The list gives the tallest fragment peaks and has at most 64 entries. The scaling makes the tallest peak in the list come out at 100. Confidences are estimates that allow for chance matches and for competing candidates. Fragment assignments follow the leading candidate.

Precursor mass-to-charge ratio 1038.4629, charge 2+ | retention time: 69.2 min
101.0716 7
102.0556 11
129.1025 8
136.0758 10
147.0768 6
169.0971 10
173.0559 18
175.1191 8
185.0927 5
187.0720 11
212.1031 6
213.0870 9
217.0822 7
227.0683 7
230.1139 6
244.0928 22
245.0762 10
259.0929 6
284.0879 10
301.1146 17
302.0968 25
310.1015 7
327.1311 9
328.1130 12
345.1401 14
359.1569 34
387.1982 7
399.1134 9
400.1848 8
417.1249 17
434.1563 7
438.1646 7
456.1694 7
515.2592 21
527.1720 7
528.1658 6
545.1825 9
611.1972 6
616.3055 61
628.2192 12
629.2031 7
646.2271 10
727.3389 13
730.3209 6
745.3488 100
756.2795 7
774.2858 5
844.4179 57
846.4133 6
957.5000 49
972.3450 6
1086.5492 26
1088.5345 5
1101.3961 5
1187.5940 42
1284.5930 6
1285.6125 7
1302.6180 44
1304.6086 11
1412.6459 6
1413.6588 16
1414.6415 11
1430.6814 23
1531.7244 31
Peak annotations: 359.16 (y4) | 515.26 (y5) | 616.31 (y6) | 745.35 (y7) | 844.42 (y8) | 957.50 (y9) | 1086.55 (y10) | 1187.59 (y11) | 1302.62 (y12) | 1430.68 (y13) | 1531.72 (y14) | 173.06 (b2) | 302.10 (b3) | 417.12 (b4) | 545.18 (b5) | 646.23 (b6) | 774.29 (b7) | 244.09 (y3-H2O) | 727.34 (y7-H2O) | 1413.66 (y13-NH3) | 284.09 (b3-H2O) | 399.11 (b4-H2O) | 527.17 (b5-H2O) | 628.22 (b6-H2O) | 629.20 (b6-NH3) | 756.28 (b7-H2O) | 972.35 (b9-H2O) | 1101.40 (b10-H2O) | 169.10 (internal-PA) | 187.07 (internal-GE) | 212.10 (internal-QT-H2O) | 217.08 (internal-DT) | 227.07 (internal-ED-H2O) | 230.11 (internal-QT) | 245.08 (internal-ED) | 327.13 (internal-DQT-H2O) | 345.14 (internal-DQT) | 387.20 (internal-ETR) | 101.07 (immonium Q) | 102.06 (immonium E)
Top hit: DGEDQTQDTELVETRPAGD, secure
Modifications: none
Calculated mass: 2074.8927 Da
Error: +8.9 ppm
Share of listed intensity explained: 81%
Bonds covered: 14 of 18
Neutral mass: 2074.911 Da
Residues whose order the peaks leave open: D1-G2, P16-D19

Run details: Source species: Homo sapiens. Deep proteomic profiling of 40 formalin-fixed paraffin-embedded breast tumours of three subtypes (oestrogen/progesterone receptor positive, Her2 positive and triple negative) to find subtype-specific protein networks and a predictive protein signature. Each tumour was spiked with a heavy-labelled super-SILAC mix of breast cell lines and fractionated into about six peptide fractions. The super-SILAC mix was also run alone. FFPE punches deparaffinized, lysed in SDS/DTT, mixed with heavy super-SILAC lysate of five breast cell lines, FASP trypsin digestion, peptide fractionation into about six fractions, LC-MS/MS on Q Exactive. Experimental condition: material: breast tumour tissue (FFPE) spiked with super-SILAC mix. Ion dissociation was performed by HCD.